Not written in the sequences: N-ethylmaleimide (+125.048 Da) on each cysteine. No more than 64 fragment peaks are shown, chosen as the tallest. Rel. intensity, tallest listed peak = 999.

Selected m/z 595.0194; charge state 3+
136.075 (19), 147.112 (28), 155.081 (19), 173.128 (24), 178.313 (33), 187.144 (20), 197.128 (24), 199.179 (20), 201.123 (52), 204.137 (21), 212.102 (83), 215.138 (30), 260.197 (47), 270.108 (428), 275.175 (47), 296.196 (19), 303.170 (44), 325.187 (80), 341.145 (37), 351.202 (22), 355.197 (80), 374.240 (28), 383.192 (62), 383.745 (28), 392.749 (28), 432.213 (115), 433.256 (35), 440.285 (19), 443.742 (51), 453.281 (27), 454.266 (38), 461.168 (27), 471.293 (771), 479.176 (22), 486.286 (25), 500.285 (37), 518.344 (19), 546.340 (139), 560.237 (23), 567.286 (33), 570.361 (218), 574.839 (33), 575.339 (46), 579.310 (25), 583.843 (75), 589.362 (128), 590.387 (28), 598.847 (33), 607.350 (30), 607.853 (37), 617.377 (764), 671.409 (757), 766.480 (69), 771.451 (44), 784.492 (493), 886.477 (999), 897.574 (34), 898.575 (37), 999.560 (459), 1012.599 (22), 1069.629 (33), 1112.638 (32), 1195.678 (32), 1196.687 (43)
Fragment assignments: 147.112 y1+ +K, 260.197 y2+ +L, 374.240 y3+ +N, 471.293 y4+ +P, 570.361 y5+ +V, 671.409 y6+ +T, 784.492 y7+ +L, 392.749 y7++, 897.574 y8+ +I, 1012.599 y9+ +D, 1069.629 y10+ +G, 583.843 y11++ +P, 433.256 b3+ +RYI, 546.340 b4+ +L, 617.377 b5+ +A, 771.451 b7+ +PG, 886.477 b8+ +D, 443.742 b8++, 999.560 b9+ +I, 500.285 b9++, 1112.638 b10+ +L, 607.350 b11++ +T, 453.281 y4-H2O+, 454.266 y4-NH3+, 766.480 y7-H2O+, 383.745 y7-H2O++, 440.285 y8-H2O++, 574.839 y11-H2O++, 1195.678 b11-H2O+, 518.344 a4+, 155.081 PG internal, 173.128 TV-CO internal, 187.144 LT-CO internal, 197.128 VP internal, 201.123 TV internal, 212.102 PN internal, 215.138 LT internal, 270.108 PGD internal, 325.187 PNL internal, 341.145 APGD internal, 383.192 PGDI internal, 136.075 imm. Y, 575.339 y11-H2O++ isotope, 607.853 b11++ isotope, 898.575 y8+ isotope, 1196.687 b11-H2O+ isotope
Sequence: RYILAPGDILTVPNLK, probability 0.99
Modifications: none
Precursor error: -2.2 ppm
Matched intensity: 90%
Bonds covered: 13 of 15
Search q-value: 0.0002
Species: Rhodotorula toruloides
Order not fixed by the main ion series: R1-I3

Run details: The study covers Yarrowia lipolytica and Rhodotorula toruloides. Sample details: strain: IFO0880; material: cells; method: label-free data-dependent acquisition, Orbitrap Fusion Lumos. Cleaved with trypsin. Ion dissociation was performed by HCD.